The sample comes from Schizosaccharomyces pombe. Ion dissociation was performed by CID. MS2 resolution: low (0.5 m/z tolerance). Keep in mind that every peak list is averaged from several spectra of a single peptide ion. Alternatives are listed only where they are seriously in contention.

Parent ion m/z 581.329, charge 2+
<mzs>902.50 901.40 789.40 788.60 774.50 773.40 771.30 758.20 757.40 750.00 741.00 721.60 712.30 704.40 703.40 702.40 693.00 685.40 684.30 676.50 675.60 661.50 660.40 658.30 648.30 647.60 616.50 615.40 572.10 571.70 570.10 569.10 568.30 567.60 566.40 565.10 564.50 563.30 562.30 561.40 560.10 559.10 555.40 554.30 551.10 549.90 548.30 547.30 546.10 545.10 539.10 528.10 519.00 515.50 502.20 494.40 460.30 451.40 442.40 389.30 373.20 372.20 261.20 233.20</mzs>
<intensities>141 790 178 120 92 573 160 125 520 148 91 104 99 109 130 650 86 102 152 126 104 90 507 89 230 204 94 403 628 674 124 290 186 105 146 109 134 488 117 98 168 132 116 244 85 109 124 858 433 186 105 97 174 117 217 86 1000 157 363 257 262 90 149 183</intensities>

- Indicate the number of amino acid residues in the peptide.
  Number of residues: 10.

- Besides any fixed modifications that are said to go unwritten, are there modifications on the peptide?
  No, nothing to report.

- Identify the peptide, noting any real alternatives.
  FIQLLSSPEK - high

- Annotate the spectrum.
  - y4, 460.30
- y5, 547.30
- y8, 901.40
- b6, 702.40
- parent-H2O(2+), 572.10
- y7, 773.40
- y6, 660.40
- b5, 615.40
- y3, 373.20
- b3, 389.30
- b4, 502.20
- a2, 233.20
- b7, 789.40
- y8(2+), 451.40
- b2, 261.20
- y8 13C, 902.50
- b6 13C, 703.40
- y5 13C, 548.30
- b5 13C, 616.50
- y7 13C, 774.50
- b3-NH3, 372.20
- y6 13C, 661.50

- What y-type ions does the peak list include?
  y3, y4, y5, y6, y7 and y8.

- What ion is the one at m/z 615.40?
  Peak m/z 615.40 -> b5: the first 5 residues (FIQLL), charge 1+.

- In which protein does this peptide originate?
  Importin subunit alpha-2 (imp1, O94374), residues 167 to 176.